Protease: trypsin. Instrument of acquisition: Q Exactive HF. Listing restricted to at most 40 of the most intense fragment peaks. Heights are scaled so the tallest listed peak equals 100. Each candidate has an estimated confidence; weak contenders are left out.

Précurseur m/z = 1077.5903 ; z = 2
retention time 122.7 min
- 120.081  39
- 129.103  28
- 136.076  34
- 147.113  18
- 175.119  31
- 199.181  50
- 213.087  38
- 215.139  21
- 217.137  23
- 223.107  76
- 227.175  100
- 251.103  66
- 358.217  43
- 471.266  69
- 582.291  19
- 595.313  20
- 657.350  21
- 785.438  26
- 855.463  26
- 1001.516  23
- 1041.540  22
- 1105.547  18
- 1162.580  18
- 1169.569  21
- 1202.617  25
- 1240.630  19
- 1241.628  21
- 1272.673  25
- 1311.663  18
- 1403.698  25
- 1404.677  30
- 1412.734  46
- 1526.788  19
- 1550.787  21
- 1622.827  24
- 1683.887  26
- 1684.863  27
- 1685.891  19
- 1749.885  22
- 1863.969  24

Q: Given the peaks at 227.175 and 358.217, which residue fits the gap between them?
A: That is a gap of 131.042, so it matches methionine (M) (residue mass 131.040).

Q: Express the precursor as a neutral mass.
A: Applying (m/z − 1.00728) × 2 yields 2153.166 Da.

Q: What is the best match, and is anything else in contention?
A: IIMIGTLTAAQWFIYDAVK
Assignment confidence: near certain, 99%

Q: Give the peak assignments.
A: 147.113 = y1, 595.313 = y5, 855.463 = y7, 1041.540 = y8, 1240.630 = y10, 1311.663 = y11, 1412.734 = y12, 1683.887 = y15, 227.175 = b2, 358.217 = b3, 129.103 = y1-H2O, 199.181 = a2, 120.081 = immonium F, 136.076 = immonium Y, 1241.628 = y10 13C

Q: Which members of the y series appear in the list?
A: y1, y5, y7, y8, y10, y11, y12 and y15.

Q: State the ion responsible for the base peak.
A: The signal at m/z 227.175 is annotated b2: the first 2 residues (II), charge 1+.

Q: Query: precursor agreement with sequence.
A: Calculation gives m/z 1077.5870, hence an error of +3.0 ppm.